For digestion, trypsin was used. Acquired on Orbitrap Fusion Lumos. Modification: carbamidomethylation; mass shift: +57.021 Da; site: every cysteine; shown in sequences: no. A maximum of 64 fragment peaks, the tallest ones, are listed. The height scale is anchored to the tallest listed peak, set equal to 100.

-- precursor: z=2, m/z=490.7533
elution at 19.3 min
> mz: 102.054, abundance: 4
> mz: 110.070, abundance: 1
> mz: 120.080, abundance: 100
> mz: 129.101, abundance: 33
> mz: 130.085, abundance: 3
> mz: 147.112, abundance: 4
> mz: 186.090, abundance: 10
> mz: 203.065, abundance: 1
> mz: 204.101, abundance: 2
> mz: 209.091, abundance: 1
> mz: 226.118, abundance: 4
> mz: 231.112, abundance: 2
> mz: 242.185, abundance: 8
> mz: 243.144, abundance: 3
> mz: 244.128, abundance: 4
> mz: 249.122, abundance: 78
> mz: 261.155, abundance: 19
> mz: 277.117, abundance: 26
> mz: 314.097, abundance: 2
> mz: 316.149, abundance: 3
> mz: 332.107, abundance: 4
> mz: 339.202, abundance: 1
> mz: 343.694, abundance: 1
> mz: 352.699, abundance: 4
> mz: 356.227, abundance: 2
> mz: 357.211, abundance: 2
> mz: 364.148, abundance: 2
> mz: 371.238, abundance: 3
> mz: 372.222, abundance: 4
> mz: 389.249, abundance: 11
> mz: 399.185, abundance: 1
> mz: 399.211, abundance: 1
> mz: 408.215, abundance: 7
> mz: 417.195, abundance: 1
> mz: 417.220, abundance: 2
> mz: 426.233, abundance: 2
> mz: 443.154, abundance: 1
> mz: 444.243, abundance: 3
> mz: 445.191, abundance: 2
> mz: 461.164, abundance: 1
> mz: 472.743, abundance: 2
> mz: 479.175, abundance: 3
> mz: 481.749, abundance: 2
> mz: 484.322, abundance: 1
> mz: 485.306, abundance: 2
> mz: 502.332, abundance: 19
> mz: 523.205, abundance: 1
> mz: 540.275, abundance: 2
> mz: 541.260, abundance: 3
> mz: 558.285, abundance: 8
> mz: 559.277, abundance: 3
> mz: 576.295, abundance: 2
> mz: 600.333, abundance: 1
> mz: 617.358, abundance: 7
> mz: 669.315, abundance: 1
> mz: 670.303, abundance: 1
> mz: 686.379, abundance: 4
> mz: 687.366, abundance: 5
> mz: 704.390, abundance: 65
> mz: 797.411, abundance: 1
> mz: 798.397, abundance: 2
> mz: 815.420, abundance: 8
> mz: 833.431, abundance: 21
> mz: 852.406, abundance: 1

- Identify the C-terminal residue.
  K, lysine.

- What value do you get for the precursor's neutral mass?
  Evaluating 2 × (m/z − 1.00728) gives 979.492 Da.

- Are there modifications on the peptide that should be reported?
  No, there is none to report.

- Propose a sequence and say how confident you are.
  FESDLKNK, 99%

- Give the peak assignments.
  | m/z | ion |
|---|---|
| 147.112 | y1 +K |
| 261.155 | y2 +N |
| 389.249 | y3 +K |
| 502.332 | y4 +L |
| 617.358 | y5 +D |
| 704.390 | y6 +S |
| 352.699 | y6²⁺ |
| 833.431 | y7 +E |
| 417.220 | y7²⁺ |
| 277.117 | b2 +FE |
| 364.148 | b3 +S |
| 479.175 | b4 +D |
| 129.101 | y1-H2O |
| 130.085 | y1-NH3 |
| 243.144 | y2-H2O |
| 244.128 | y2-NH3 |
| 371.238 | y3-H2O |
| 372.222 | y3-NH3 |
| 484.322 | y4-H2O |
| 485.306 | y4-NH3 |
| 600.333 | y5-NH3 |
| 686.379 | y6-H2O |
| 687.366 | y6-NH3 |
| 343.694 | y6-H2O²⁺ |
| 815.420 | y7-H2O |
| 408.215 | y7-H2O²⁺ |
| 461.164 | b4-H2O |
| 249.122 | a2 |
| 481.749 | prec-H2O²⁺ |
| 203.065 | internal SD |
| 242.185 | internal LK |
| 314.097 | internal ESD-H2O |
| 316.149 | internal SDL |
| 332.107 | internal ESD |
| 356.227 | internal LKN |
| 357.211 | internal DLK |
| 444.243 | internal SDLK |
| 445.191 | internal ESDL |
| 102.054 | immonium E |
| 120.080 | immonium F |

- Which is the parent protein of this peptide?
  Uncharacterized protein (Fjoh_0998, A5FL81), residues 125 to 132.